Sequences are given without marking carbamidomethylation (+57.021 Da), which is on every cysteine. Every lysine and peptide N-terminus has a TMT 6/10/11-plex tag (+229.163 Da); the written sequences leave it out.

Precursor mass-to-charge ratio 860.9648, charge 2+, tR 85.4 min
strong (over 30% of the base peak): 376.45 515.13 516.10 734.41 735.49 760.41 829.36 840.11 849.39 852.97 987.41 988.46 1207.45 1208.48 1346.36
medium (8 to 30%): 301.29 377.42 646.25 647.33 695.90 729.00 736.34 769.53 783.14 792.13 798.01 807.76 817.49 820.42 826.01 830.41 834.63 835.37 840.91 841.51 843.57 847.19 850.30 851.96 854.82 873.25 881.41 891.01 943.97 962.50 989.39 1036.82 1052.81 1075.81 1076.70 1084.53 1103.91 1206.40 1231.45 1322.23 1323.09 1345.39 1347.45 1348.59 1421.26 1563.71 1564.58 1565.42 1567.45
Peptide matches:
- AVDMLLDNEDK (prob. 99%)
PTMs: only the fixed ones; Monoisotopic mass: 1719.9119 Da; Backbone bonds with an ion: 7 of 10; Measured neutral mass: 1719.915 Da
Fragment matches:
ion	m/z
y1 +K	376.45
y4 +NED	734.41
y5 +D	849.39
y6 +L	962.50
y8 +ML	1206.40
b1 +A	301.29
b3 +VD	515.13
b4 +M	646.25
b7 +LLD	987.41
b10 +NED	1345.39
b8-17	1084.53
precursor-18(2+)	851.96
y1 iso1	377.42
b3 iso1	516.10
y4 iso1	735.49
y5 iso1	850.30

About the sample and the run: The study's record names Homo sapiens and Mus musculus. Sample details: material: hippocampus; tmt channels: Ubqln2 knockout and wild type littermates mixed; method: TMT10-plex SPS-MS3, Orbitrap Fusion; fraction: 1. The proteins had been digested by trypsin. Fragmentation | CID. Fragment m/z values are accurate only to about 0.5.